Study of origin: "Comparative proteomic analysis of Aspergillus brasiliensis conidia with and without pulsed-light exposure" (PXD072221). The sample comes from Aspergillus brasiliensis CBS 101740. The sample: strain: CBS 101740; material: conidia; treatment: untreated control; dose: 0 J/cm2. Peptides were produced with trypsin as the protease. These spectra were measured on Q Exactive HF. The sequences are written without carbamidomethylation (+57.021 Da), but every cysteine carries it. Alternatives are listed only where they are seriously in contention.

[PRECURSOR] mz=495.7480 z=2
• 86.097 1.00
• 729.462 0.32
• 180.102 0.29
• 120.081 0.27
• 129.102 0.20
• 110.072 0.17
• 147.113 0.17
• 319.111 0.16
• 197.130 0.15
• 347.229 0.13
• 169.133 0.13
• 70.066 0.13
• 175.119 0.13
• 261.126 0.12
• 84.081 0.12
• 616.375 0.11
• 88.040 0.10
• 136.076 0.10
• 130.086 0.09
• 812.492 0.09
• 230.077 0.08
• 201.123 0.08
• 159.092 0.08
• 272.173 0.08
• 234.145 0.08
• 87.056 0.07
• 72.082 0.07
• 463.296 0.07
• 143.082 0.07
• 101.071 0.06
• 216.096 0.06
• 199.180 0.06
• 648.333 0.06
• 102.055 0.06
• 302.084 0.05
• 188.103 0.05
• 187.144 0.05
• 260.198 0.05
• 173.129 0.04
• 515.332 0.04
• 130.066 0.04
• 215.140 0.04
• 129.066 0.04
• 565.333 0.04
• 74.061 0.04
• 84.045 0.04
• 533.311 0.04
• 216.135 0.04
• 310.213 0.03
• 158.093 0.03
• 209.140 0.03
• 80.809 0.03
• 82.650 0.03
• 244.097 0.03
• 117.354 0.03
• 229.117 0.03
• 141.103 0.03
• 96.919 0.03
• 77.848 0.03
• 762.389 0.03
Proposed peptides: {"DNLDWLSK": "confident, 99%"}
Mods: none
Precursor mass error: -0.4 ppm
Intensity explained: 38%
Protein match: 26S proteasome regulatory subunit RPN2 (ASPBRDRAFT_605661, A0A1L9UHK3)
Measured neutral mass: 989.481 Da
Annotation: {"84.081": "imm(K-NH3)", "86.097": "imm(L/I)", "87.056": "imm(N)", "88.040": "a1", "129.102": "y1-H2O", "130.086": "y1-NH3", "147.113": "y1", "159.092": "imm(W)", "216.135": "y2-H2O", "230.077": "b2", "234.145": "y2", "347.229": "y3", "533.311": "y4", "648.333": "y5"}